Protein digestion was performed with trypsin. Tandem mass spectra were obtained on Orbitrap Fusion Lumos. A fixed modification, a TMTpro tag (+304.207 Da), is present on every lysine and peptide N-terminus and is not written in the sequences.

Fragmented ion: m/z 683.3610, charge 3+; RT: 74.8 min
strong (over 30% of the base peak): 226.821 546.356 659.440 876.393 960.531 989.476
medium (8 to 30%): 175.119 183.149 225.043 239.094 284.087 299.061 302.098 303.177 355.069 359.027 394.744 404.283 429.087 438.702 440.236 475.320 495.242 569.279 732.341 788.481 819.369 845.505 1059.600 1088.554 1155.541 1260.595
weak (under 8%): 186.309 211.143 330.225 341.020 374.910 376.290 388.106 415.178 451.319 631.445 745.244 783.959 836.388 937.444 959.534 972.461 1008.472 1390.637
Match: VAALEGDVLGSYQ[+0.9840]HGAR, confident
Theoretical neutral mass: 2047.0659 Da
Precursor mass error: -2.3 ppm
Bonds covered: 15 of 16
Observed mass: 2047.061 Da
Matched peaks: {"b3": 546.36, "y8": 876.39, "b7": 960.53, "b4": 659.44, "y9": 989.48, "b2": 475.32, "y4": 440.24, "y7": 819.37, "y12": 1260.60, "int. EGD": 302.10, "b1": 404.28, "b5": 788.48, "b8": 1059.60, "y5": 569.28, "y8++": 438.70, "y6": 732.34, "int. EGD-H2O": 284.09, "y1": 175.12, "y10": 1088.55, "b6": 845.51, "y9++": 495.24, "y3": 303.18, "int. LEGD": 415.18, "a1": 376.29, "y9-NH3": 972.46, "a4": 631.45}